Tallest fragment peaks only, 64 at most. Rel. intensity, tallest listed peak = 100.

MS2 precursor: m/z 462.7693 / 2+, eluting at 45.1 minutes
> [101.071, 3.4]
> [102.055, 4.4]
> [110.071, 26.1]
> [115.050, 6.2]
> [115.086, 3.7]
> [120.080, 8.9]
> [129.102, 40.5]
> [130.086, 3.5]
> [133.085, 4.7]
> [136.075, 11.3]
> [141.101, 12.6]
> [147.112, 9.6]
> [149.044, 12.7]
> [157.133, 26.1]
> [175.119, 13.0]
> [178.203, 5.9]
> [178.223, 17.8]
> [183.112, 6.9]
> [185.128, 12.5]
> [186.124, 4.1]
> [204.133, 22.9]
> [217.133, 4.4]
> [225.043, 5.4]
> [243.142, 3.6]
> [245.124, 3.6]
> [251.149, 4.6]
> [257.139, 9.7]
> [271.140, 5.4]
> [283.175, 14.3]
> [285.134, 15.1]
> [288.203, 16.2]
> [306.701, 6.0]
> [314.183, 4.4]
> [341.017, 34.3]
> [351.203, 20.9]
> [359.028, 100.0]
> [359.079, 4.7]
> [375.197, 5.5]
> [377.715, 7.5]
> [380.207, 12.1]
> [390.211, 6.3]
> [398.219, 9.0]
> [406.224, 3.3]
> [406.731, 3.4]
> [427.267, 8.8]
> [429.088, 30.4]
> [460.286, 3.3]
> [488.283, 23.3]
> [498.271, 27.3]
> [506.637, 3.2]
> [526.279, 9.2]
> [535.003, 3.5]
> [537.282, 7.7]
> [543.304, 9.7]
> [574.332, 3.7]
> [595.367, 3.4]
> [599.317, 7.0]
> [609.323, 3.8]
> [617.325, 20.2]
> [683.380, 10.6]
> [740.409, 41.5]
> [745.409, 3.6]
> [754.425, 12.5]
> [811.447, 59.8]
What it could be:
  IAK[GG]FFGK 0.99
Formula: C45H69N11O10 | Monoisotopic mass: 923.5229 Da | Explained intensity: 35% | Cleavages seen: 6 of 6 | From protein: Heat shock protein 105 kDa (HSPH1, Q92598) | Residues whose order the peaks leave open: none
Assignments: 120.080 -> imm. F, 129.102 -> y1-H2O, 130.086 -> y1-NH3, 147.112 -> y1, 157.133 -> a2, 185.128 -> b2, 186.124 -> y2-H2O, 204.133 -> y2, 351.203 -> y3, 406.224 -> y6 2+, 427.267 -> b3, 498.271 -> y4, 537.282 -> internal-K[GG]FF, 574.332 -> b4, 740.409 -> y5, 811.447 -> y6

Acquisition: organism=Homo sapiens. The study maps ubiquitylation sites in the ubiquitin ligase mysterin by ubiquitin remnant (K-ε-GG) profiling. HEK293T cells transiently expressed FLAG-tagged wild-type mysterin or its RING finger, RZ finger, ATPase, or combined mutants, or an empty mock control, each in duplicate. The sample: strain: HEK293T; material: cells; genotype: mysterin RING finger mutant (H4014N) overexpression; extract: K-ε-GG ubiquitin remnant peptide enrichment. Digestion enzyme: trypsin. Instrument = Orbitrap Fusion Lumos; fragmentation = HCD.